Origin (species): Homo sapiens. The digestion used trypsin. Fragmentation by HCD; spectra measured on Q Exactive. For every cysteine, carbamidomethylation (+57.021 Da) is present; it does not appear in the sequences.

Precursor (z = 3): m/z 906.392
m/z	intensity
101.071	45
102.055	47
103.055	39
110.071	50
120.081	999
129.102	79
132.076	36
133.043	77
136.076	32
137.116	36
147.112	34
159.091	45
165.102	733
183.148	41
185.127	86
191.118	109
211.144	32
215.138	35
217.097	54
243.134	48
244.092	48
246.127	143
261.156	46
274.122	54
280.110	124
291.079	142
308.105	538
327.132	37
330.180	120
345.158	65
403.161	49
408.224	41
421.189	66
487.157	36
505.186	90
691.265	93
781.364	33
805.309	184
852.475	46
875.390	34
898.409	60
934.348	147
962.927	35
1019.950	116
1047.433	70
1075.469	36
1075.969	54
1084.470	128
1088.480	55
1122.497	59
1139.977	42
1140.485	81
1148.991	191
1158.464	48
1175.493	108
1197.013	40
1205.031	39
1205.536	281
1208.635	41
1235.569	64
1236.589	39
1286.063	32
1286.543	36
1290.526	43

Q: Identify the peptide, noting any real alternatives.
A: FCLEENER(+10)PLEDQLENWCCR(+10) (very high)

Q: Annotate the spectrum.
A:
  101.071 imm(Q)
  102.055 imm(E)
  120.081 imm(F)
  133.043 imm(C(cam))
  159.091 imm(W)
  183.148 int(PL-CO)
  185.127 y1
  211.144 int(PL)
  215.138 int(LE-CO)
  243.134 int(LE)
  244.092 int(EN)
  246.127 int(CL-CO)
  274.122 int(CL)
  280.110 a2
  308.105 b2
  345.158 y2
  403.161 y5++
  421.189 b3
  505.186 y3
  691.265 y4
  805.309 y5
  898.409 y13++
  934.348 y6
  962.927 y14++
  1019.950 y15++
  1047.433 y7
  1075.469 y16-H2O++
  1075.969 y16-NH3++
  1084.470 y16++
  1088.480 b8
  1139.977 y17-H2O++
  1140.485 y17-NH3++
  1148.991 y17++
  1158.464 y8-NH3
  1175.493 y8
  1197.013 y18-NH3++
  1205.536 y18++
  1290.526 y9

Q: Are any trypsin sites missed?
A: Zero.

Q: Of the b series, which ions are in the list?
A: b2, b3 and b8.